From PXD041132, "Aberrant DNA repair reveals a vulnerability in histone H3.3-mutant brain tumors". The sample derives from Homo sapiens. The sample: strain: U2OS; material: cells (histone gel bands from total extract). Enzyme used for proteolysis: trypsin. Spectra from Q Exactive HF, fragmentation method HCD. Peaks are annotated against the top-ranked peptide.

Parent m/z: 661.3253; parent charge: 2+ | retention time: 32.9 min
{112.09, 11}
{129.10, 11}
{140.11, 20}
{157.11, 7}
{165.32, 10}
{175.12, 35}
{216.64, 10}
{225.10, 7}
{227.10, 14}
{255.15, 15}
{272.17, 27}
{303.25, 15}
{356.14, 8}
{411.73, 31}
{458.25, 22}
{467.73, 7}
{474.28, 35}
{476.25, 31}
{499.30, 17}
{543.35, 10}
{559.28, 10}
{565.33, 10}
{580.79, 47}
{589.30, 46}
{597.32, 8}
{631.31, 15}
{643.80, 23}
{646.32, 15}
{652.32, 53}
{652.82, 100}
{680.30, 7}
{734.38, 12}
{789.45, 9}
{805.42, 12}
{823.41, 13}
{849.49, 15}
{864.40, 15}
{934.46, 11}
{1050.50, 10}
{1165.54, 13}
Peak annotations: y1 (175.12), y2 (272.17), y3 (458.25), y6++ (411.73), y7++ (476.25), y9++ (589.30), b8 (864.40), y1-H2O (157.11), y2-NH3 (255.15), y4-NH3 (597.32), y5-NH3 (734.38), y6-NH3 (805.42), y7-NH3 (934.46), y7-NH3++ (467.73), y9-NH3++ (580.79), prec-H2O++ (652.32), prec-NH3++ (652.82), int PE (227.10), imm R-NH3 (112.09)
Interpretation: GSPEEAHRWPR (0.99)
Modifications: none | Matched intensity: 64% | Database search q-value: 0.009 | Source protein: Ribosome assembly protein METTL17, mitochondrial (METTL17, Q9H7H0) | Species: Homo sapiens | Neutral mass: 1320.636 Da | Order taken from the database: G1-S2, P3-E4, A6-R8